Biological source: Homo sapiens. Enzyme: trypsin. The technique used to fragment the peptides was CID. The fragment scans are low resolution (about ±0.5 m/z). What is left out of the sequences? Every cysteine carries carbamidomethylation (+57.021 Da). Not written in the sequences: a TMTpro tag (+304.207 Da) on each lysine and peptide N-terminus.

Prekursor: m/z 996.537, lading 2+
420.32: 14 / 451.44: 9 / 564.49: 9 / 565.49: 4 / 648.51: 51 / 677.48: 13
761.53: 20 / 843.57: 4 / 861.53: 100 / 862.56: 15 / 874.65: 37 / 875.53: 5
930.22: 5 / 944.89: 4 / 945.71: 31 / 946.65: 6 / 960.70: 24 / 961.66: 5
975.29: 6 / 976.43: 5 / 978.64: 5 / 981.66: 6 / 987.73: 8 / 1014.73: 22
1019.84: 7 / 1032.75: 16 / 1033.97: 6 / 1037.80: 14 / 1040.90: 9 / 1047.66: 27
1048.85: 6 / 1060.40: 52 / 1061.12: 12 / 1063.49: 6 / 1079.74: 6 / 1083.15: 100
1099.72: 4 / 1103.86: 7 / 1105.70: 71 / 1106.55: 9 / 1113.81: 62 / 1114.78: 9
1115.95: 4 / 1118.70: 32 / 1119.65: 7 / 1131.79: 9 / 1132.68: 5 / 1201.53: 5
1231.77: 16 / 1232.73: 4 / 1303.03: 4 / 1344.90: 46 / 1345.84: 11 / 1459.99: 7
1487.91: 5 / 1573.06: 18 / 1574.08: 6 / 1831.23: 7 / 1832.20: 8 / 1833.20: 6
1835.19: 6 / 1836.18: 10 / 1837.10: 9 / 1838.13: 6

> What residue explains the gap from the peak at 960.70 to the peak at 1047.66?
The residue mass of serine (S) is 87.03, which matches the gap of 86.96.

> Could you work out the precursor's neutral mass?
1991.059 Da = 2 × (m/z − 1.00728).

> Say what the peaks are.
y9 (861.53); b8-H2O (1113.81); b3 (648.51); y14 (1344.90); b5 (874.65); y12 (1118.70); b6 (945.71); y11 (1047.66); y10 (960.70); b7-H2O (1014.73); b4 (761.53); y16 (1573.06); y13 (1231.77); b7 (1032.75); y9 13C (862.56); b1 (420.32); y7 (677.48); y14 13C (1345.84); b8-H2O 13C (1114.78); b8 (1131.79); p-H2O^2+ (987.73); a8 (1103.86); y15 (1459.99); y12 13C (1119.65); y11 13C (1048.85); b6 13C (946.65); y16 13C (1574.08); y10 13C (961.66); b8 13C (1132.68); b5 13C (875.53); y13 13C (1232.73); y9-H2O (843.57)

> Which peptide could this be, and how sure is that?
{"DLDLLASVPSPSSSGSR": 0.99}